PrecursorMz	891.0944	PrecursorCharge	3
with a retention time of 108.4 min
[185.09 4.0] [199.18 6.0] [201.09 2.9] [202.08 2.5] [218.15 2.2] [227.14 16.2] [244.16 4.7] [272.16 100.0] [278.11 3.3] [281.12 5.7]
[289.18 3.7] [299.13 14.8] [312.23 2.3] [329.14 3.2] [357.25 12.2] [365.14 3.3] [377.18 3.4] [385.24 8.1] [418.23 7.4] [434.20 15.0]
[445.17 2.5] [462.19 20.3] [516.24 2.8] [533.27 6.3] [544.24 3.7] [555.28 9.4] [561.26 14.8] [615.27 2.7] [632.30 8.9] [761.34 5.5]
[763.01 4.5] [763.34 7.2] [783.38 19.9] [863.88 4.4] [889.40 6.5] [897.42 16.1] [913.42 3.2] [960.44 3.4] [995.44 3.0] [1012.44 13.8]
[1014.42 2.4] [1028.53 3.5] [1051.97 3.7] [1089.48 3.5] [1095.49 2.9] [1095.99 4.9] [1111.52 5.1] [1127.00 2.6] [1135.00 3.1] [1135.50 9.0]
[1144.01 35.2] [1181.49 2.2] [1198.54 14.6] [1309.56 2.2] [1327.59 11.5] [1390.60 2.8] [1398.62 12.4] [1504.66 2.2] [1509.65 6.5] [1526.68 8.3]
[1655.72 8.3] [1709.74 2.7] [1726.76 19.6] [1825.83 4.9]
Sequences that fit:
  TGLIPSNYVAEQAESVDNPMHEAAK, 0.99
Modifications: none; Precursor mass error: +0.7 ppm; Matched intensity: 81%; Bonds covered: 19 of 24; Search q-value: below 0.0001; Protein match: Osteoclast-stimulating factor 1 (OSTF1, A0A671UW34); Protein positions: 58-82; Precursor neutral mass: 2670.261 Da
Peak labels:
- y2, 218.15
- y3, 289.18
- y4, 418.23
- y5, 555.28
- y7, 783.38
- y8, 897.42
- y9, 1012.44
- y10, 1111.52
- y11, 1198.54
- y12, 1327.59
- y13, 1398.62
- y14, 1526.68
- y15, 1655.72
- y16, 1726.76
- y16²⁺, 863.88
- y17, 1825.83
- y17²⁺, 913.42
- y19²⁺, 1051.97
- y20²⁺, 1095.49
- y21²⁺, 1144.01
- b3, 272.16
- b4, 385.24
- y12-H2O, 1309.56
- y14-NH3, 1509.65
- y16-NH3, 1709.74
- y21-H2O²⁺, 1135.00
- y21-NH3²⁺, 1135.50
- a3, 244.16
- a4, 357.25
- int. PS, 185.09
- int. AE, 201.09
- int. SN, 202.08
- int. NY, 278.11
- int. PSN-H2O, 281.12
- int. PSN, 299.13
- int. AEQ, 329.14
- int. SNY, 365.14
- int. NYV, 377.18
- int. PSNY, 462.19
- int. PSNYV, 561.26
- int. PSNYVA, 632.30
- y20²⁺+i, 1095.99

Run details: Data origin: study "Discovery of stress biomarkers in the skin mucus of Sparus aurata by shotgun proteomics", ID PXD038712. Derived from Sparus aurata. Recorded for this sample: material: skin mucus; treatment: repeated net-handling. Peptides were generated by digestion with trypsin. What were the spectra measured on? Q Exactive.